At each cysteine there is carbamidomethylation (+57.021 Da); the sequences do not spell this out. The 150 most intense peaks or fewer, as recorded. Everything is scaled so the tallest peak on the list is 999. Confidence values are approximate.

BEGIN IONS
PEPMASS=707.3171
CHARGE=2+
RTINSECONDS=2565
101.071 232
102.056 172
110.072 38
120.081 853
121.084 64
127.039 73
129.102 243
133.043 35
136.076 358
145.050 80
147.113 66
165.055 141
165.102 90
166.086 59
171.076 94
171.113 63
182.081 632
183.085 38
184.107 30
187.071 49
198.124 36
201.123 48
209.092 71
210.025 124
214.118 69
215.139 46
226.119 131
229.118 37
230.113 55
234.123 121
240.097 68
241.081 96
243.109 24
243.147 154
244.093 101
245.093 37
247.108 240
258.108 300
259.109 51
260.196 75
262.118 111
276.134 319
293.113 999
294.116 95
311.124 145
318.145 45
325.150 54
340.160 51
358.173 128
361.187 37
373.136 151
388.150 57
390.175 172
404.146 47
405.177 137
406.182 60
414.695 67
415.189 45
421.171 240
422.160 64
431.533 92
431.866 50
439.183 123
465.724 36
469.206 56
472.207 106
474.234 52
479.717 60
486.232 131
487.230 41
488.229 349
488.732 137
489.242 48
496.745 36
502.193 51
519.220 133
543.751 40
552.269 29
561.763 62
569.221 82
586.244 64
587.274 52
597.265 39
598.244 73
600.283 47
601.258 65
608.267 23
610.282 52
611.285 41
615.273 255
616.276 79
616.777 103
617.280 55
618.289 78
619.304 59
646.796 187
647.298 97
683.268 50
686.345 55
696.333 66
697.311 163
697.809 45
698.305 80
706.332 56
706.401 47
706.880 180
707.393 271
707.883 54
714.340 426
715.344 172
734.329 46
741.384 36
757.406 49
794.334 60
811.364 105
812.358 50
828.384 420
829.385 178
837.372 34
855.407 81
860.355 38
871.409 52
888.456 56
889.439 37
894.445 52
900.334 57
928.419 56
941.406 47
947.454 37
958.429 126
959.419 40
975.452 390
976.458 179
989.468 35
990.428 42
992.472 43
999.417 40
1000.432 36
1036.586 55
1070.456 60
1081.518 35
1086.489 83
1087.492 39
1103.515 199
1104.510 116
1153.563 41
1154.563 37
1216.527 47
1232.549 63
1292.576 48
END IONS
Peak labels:
101.071 immonium Q
102.056 immonium E
120.081 immonium F
121.084 immonium F iso1
136.076 immonium Y
182.081 y1
183.085 y1 iso1
201.123 internal EV-28
214.118 internal VN
226.119 b2-17
229.118 internal EV
230.113 internal QE-28
234.123 internal NF-28
240.097 internal QE-18
243.147 b2
244.093 internal DQ
258.108 internal QE
259.109 internal QE iso1
262.118 internal NF
276.134 internal FQ
293.113 y2-18
294.116 y2-18 iso1
311.124 y2
340.160 b3-18
358.173 b3
361.187 internal VNF
373.136 internal DQE
390.175 internal NFQ
405.177 internal FQE
406.182 internal FQE iso1
414.695 b7^2
421.171 y3-18
422.160 y3-17
439.183 y3
469.206 b4-17
472.207 internal DQEV
479.717 b8-17^2
486.232 b4
488.229 b8^2
488.732 b8^2 iso1
489.242 internal VNFQ
519.220 internal NFQE
543.751 b9-17^2
569.221 y4-17
586.244 y4
587.274 a5
597.265 b5-18
598.244 b5-17
608.267 b10-17^2
615.273 b5
616.276 b5 iso1
616.777 b10^2
617.280 b10^2 iso1
683.268 y5-17
686.345 a6
696.333 b6-18
697.311 b6-17
698.305 p-18^2
714.340 b6
715.344 b6 iso1
811.364 b7-17
828.384 b7
829.385 b7 iso1
947.454 a8
958.429 b8-17
975.452 b8
976.458 b8 iso1
1086.489 b9-17
1087.492 b9-17 iso1
1103.515 b9
1104.510 b9 iso1
1232.549 b10
Candidate peptides: {"NKDQEVNFQEY": "99%"}
Mods: none; Precursor error: -0.8 ppm; Matched intensity: 69%; Bonds covered: 9 of 10; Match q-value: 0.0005; Organism: Homo sapiens

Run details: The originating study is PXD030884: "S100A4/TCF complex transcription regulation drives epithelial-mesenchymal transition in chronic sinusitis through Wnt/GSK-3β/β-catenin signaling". Organism of origin: Homo sapiens. Sample details: material: nasal mucosa tissue; clinical group: chronic rhinosinusitis. The peptides result from digestion with trypsin. For these measurements the instrument was Q Exactive HF and fragmentation was done by HCD.